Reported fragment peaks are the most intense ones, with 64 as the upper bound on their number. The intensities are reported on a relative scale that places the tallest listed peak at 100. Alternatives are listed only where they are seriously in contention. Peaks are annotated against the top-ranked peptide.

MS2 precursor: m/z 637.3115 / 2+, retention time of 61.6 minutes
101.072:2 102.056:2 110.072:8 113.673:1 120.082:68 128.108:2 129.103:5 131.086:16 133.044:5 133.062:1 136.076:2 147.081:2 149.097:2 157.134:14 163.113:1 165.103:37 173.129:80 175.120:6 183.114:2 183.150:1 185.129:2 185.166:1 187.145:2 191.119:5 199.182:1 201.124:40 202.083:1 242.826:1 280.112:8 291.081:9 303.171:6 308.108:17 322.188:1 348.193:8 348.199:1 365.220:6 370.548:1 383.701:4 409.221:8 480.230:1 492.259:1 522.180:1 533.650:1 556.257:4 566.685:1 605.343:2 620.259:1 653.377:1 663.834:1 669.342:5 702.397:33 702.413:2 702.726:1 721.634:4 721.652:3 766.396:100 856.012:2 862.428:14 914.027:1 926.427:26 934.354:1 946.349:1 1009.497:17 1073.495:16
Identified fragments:
175.120	y1 +R
322.188	y2 +F
409.221	y3 +S
556.257	y4 +M(ox)
669.342	y5 +L
766.396	y6 +P
383.701	y6^2
926.427	y7 +C(cam)
1073.495	y8 +F
201.124	b2 +SI
348.193	b3 +F
492.259	y4-CH4SO
605.343	y5-CH4SO
702.397	y6-CH4SO
862.428	y7-CH4SO
1009.497	y8-CH4SO
183.114	b2-H2O
173.129	a2
280.112	int FC(cam)-CO
308.108	int FC(cam)
120.082	imm F
133.044	imm C(cam)
Putative peptide: SIFC(cam)PLM(ox)SFR
Confidence: 99%
Mods: carbamidomethylation on C4 and oxidation on M7
Molecular formula: C57H88N14O15S2
Calculated mass: 1272.5995 Da
Precursor mass error: +7.0 ppm
Organism: Homo sapiens
Measured neutral mass: 1272.608 Da
Order not shown by the fragments: S1-I2

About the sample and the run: The sample comes from Homo sapiens. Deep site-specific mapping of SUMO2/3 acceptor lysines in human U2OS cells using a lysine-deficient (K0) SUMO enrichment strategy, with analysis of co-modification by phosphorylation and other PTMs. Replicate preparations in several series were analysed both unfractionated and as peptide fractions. The proteins were cleaved with trypsin. Fragmented using HCD.